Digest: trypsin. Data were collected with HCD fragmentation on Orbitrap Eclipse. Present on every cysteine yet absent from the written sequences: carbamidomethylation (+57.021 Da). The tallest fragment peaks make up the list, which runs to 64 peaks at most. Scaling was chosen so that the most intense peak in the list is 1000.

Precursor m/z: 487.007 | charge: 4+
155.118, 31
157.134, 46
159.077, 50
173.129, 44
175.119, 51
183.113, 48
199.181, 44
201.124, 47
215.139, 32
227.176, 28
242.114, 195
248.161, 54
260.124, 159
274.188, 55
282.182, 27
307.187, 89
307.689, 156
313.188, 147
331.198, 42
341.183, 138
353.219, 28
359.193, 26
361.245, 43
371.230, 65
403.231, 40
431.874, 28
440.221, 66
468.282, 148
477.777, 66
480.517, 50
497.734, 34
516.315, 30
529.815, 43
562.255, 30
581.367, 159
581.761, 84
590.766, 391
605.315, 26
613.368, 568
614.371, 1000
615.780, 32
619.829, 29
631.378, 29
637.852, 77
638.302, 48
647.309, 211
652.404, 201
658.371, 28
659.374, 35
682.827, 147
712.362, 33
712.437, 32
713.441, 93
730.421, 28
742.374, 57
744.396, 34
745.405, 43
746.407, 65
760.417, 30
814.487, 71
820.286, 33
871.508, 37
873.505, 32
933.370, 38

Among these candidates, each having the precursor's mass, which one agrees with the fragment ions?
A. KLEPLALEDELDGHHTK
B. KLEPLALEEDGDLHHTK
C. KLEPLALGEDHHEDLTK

C, KLEPLALGEDHHEDLTK. Matched b and y ions stand at 10 for A, 10 for B and 15 for C.

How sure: very strong, 99%
Peak assignments:
248.161  y2
282.182  b5-H2O^2+
353.219  b3-H2O
361.245  y3
371.230  b3
431.874  y11^3+
440.221  y7^2+
468.282  b4
497.734  y8^2+
562.255  y9^2+
581.367  b5
581.761  y10-H2O^2+
590.766  y10^2+
605.315  y5
638.302  y11-H2O^2+
647.309  y11^2+
652.404  b6
682.827  y12^2+
742.374  y6
Probable co-eluting peptide: TGTVPLEVR (2+, m/z 486.28): b2 159.077, y1 175.119, b3 260.124, y2 274.188, b4 359.193, y3 403.231, y4 516.315, y5 613.368, y6 712.437